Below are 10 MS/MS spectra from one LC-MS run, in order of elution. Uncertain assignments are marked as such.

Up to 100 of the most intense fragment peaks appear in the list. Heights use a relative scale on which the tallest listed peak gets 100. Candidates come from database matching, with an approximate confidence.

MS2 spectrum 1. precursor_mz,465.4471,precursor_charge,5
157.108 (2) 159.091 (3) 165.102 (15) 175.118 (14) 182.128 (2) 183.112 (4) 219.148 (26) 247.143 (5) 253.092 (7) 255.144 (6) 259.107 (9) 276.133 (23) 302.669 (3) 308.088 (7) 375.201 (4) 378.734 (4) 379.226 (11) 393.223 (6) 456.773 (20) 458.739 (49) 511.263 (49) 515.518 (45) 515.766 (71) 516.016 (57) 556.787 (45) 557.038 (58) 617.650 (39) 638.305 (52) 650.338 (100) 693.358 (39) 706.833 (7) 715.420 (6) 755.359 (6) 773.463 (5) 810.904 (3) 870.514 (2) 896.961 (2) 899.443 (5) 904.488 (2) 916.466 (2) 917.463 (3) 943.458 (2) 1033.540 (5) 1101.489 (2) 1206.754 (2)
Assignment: VFQVLRAPHTEEPTNWSRR (prob. 90%)
Interpreted peaks:
157.108  y(1)-18
159.091  imm. W
175.118  y(1)
219.148  a(2)
247.143  b(2)
302.669  y(4)^2+
375.201  b(3)
458.739  y(7)^2+
638.305  y(10)^2+
650.338  y(16)^3+
706.833  y(11)^2+
755.359  y(12)^2+
899.443  y(7)-17
916.466  y(7)

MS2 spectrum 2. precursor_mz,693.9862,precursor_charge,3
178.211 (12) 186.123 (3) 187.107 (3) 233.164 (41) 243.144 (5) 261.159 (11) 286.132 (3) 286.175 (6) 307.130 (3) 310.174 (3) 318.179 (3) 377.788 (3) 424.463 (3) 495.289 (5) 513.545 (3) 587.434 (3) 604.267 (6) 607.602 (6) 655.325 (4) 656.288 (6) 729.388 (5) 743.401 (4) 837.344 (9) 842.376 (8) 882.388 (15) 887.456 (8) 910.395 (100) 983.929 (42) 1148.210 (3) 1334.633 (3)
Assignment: IFGPTRDWEC(cam)YC(cam)GKYK (prob. 90%)
Interpreted peaks:
186.123  GK internal
233.164  a(2)
261.159  b(2)
310.174  y(2)
318.179  b(3)
495.289  y(4)
655.325  y(5)
656.288  y(15)^3+
910.395  y(14)^2+
983.929  y(15)^2+

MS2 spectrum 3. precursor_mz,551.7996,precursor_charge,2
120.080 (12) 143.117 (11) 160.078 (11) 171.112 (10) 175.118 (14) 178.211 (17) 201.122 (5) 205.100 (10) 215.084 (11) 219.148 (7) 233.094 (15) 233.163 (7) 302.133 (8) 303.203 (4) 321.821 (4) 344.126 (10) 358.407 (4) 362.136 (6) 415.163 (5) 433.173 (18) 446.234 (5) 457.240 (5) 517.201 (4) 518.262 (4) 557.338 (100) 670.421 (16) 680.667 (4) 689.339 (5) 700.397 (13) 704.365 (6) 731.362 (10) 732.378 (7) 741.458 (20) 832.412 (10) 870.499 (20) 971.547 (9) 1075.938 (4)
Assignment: MTEAIPLATR (prob. 99%)
Interpreted peaks:
175.118  y(1)
205.100  a(2)
215.084  b(2)-18
233.094  b(2)
302.133  TEA internal
344.126  b(3)-18
362.136  b(3)
415.163  b(4)-18
433.173  b(4)
557.338  y(5)
670.421  y(6)
741.458  y(7)
870.499  y(8)
971.547  y(9)

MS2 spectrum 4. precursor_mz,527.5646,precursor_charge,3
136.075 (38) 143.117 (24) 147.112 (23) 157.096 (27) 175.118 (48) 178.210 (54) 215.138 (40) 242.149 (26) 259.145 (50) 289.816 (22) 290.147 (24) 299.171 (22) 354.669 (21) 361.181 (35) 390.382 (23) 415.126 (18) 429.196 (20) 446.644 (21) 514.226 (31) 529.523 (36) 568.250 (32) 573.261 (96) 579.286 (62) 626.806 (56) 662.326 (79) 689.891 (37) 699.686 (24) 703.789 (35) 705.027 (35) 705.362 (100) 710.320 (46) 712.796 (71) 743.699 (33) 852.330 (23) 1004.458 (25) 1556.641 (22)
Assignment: GVDSSMFFHPDGER (prob. 99%)
Interpreted peaks:
157.096  b(2)
175.118  y(1)
361.181  y(3)
429.196  y(7)^2+
568.250  y(9)^2+
573.261  y(5)
703.789  b(13)^2+
710.320  y(6)
712.796  y(12)^2+
1004.458  y(8)

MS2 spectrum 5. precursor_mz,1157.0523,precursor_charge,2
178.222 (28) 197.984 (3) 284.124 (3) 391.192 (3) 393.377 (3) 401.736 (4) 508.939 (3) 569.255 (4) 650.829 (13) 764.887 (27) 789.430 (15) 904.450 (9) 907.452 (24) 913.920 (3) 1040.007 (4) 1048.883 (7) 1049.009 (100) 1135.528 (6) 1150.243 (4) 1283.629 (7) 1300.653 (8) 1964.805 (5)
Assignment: TDPADLGDVEPLADDTASQARR (prob. 90%)
Interpreted peaks:
284.124  DPA internal
569.255  PADLGD internal
650.829  y(12)^2+
764.887  y(14)^2+
789.430  y(7)
904.450  y(8)
907.452  y(17)^2+
1040.007  y(20)-18^2+
1049.009  y(20)^2+
1283.629  y(12)-17
1300.653  y(12)

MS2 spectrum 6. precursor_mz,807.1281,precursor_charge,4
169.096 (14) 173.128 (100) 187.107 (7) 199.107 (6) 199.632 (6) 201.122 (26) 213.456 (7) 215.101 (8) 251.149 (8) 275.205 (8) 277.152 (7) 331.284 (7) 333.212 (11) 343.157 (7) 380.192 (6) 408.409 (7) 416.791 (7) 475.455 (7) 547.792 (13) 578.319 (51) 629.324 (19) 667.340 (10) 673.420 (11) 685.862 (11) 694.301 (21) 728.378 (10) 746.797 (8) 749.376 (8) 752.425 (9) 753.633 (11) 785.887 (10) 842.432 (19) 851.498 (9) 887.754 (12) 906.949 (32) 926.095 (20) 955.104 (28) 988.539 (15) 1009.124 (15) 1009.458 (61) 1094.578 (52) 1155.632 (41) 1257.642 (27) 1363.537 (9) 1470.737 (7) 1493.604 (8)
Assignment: SLYSDAYYTRDEFDELYGGEVYNTVKK (prob. 90%)
Interpreted peaks:
173.128  a(2)
201.122  b(2)
275.205  y(2)
343.157  GGEV internal
547.792  y(10)^2+
629.324  y(11)^2+
685.862  y(12)^2+
752.425  y(6)
851.498  y(7)
1009.124  y(25)^3+
1094.578  y(10)
1257.642  y(11)

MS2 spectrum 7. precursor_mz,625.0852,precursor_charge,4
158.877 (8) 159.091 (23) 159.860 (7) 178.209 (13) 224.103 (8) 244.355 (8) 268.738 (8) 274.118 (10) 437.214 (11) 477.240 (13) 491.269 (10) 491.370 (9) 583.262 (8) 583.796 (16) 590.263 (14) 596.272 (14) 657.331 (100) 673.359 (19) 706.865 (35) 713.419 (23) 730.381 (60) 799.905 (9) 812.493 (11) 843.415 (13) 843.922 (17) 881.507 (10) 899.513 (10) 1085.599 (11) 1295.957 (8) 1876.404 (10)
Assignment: KEQLTLVSWVFGEHLGPVSGSAR (prob. 90%)
Interpreted peaks:
159.091  imm. W
274.118  SW internal
437.214  GEHL internal
477.240  y(5)
583.796  y(12)^2+
657.331  y(13)^2+
673.359  y(7)
706.865  y(14)^2+
713.419  b(6)
730.381  y(8)
799.905  y(15)^2+
812.493  b(7)
843.415  y(16)^2+
843.922  y(16)^2+ 13C
881.507  b(8)-18
899.513  b(8)
1085.599  b(9)

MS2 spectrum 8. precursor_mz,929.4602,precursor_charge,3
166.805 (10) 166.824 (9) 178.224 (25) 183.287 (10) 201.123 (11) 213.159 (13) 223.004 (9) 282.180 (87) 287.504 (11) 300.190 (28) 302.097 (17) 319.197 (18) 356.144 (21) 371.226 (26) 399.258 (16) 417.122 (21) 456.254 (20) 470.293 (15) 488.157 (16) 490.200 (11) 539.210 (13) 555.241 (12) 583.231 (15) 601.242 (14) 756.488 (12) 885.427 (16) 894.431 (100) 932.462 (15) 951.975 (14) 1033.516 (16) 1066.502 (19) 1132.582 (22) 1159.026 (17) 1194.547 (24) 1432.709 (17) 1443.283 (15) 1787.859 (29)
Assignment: VSLVADADDIPEEGSGVVTMMTLHTAK (prob. 90%)
Interpreted peaks:
201.123  y(2)-17
213.159  LV internal
282.180  b(3)-18
300.190  b(3)
302.097  DAD internal
319.197  y(3)
356.144  PEE internal
371.226  SLVA internal
399.258  b(4)
417.122  DADD internal
456.254  y(4)
470.293  b(5)
885.427  y(17)-18^2+
894.431  y(17)^2+
932.462  y(8)
1033.516  y(9)
1132.582  y(10)
1159.026  y(22)^2+
1194.547  y(23)^2+
1432.709  y(14)
1787.859  y(17)

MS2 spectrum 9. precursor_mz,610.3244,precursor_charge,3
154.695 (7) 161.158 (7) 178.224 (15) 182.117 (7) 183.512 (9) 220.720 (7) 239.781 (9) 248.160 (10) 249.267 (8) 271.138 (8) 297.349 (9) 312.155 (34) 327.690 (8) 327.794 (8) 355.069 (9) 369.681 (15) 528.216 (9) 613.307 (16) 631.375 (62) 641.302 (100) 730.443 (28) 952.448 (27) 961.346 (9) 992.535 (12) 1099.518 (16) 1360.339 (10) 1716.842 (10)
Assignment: AHFDGLPVDFVAQAITK (prob. 99%)
Interpreted peaks:
248.160  y(2)
271.138  AQA internal
312.155  PVD internal
369.681  b(7)^2+
528.216  b(5)
613.307  a(6)
631.375  y(6)
641.302  b(6)
730.443  y(7)
952.448  b(9)
992.535  y(9)
1099.518  b(10)

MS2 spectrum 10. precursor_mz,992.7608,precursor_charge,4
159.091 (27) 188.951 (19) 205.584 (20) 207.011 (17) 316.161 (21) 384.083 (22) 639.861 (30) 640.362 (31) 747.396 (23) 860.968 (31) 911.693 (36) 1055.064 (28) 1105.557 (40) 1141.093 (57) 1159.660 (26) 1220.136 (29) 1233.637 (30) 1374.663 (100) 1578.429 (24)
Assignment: VRLTELRPPTDLEAQLFENGWKPGDAWTAETTLGR (prob. 60%) or none of these (prob. 40%)
Interpreted peaks:
159.091  imm. W
639.861  b(11)^2+
640.362  b(11)^2+ 13C
747.396  y(7)
1055.064  b(18)^2+
1105.557  y(10)
1233.637  b(21)^2+
1374.663  y(13)

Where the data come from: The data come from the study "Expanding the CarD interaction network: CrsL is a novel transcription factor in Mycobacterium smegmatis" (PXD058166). Organism(s): Mycolicibacterium smegmatis. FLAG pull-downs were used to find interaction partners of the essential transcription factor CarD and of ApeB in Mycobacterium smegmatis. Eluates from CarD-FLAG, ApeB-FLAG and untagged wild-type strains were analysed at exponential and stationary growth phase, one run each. Sample conditions: material: cells; genotype: CarD-FLAG; treatment: anhydrotetracycline induction; dose: 1 ng/mL anhydrotetracycline; time: exponential phase (6 h); medium: Middlebrook 7H9 with 0.2% glycerol and 0.05% Tween 80; extract: anti-FLAG immunoprecipitation eluate. The peptides result from digestion with trypsin. Mass spectrometer Orbitrap Fusion Lumos, fragmentation HCD.